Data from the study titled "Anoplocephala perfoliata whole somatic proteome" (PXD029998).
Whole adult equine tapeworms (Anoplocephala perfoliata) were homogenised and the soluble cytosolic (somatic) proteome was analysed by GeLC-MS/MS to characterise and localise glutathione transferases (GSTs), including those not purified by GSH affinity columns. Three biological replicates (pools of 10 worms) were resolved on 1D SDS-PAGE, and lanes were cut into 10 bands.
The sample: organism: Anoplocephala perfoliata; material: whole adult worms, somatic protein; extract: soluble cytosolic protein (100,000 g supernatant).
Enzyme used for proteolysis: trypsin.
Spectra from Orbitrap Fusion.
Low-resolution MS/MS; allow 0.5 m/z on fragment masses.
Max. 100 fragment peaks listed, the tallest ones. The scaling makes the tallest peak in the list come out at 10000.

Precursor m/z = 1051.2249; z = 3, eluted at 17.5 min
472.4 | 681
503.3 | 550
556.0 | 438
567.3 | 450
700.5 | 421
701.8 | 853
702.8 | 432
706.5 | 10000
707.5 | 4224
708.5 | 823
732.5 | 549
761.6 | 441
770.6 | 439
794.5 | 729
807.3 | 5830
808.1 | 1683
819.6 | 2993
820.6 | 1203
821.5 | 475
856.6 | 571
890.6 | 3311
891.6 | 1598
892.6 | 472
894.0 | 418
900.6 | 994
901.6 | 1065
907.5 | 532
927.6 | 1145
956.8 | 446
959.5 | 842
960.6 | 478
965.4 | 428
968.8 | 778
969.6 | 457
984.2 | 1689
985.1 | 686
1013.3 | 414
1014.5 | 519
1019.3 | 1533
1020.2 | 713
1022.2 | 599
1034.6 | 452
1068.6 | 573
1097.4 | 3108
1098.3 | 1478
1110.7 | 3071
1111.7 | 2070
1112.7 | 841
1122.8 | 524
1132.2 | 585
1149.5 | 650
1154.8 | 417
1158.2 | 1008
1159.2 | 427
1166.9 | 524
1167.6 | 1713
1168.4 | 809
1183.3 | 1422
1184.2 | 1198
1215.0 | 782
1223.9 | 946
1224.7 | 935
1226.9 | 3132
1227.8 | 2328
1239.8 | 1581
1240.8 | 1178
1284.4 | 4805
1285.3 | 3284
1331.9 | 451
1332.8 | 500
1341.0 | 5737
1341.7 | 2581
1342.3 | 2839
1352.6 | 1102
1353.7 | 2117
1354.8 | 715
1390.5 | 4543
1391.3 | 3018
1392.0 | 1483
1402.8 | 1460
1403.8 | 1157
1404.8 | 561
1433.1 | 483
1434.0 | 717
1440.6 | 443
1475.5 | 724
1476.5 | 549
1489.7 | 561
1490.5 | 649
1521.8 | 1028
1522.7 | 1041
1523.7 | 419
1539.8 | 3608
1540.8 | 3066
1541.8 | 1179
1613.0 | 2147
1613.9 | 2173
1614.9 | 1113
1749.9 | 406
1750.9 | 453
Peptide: TTGIVLDSGDGVSHTVPIYEGYALPHAILR
Match probability: 0.75
Alternative assignments: TTGIVLDSGDGVTHSVPIYEGYALPHAILR, probability 0.15
Neutral mass: 3150.653 Da
Peak annotations for the first candidate: y6 (706.5); y7 (819.6); y8 (890.6); y10 (1110.7); y10²⁺ (556.0); y11 (1239.8); y12 (1402.8); y12²⁺ (701.8); y14 (1613.0); y14²⁺ (807.3); y18²⁺ (1019.3); y19²⁺ (1068.6); y20²⁺ (1097.4); y21²⁺ (1154.8); y22²⁺ (1183.3); y23²⁺ (1226.9); y24²⁺ (1284.4); y26²⁺ (1390.5); y26³⁺ (927.6); y28²⁺ (1475.5); y28³⁺ (984.2); b7 (700.5); b10 (959.5); b15 (1440.6); b16 (1539.8); b16²⁺ (770.6); b18 (1749.9); b24²⁺ (1223.9); b6-H2O (567.3); b16-H2O (1521.8); b23-H2O²⁺ (1158.2); y25²⁺ or b26²⁺ (1341.0); y6 isotope (707.5); y7 isotope (820.6); y8 isotope (891.6); b10 isotope (960.6); y10 isotope (1111.7); y11 isotope (1240.8); y12 isotope (1403.8); b16-H2O isotope (1522.7); b16 isotope (1540.8); y14 isotope (1613.9); b18 isotope (1750.9)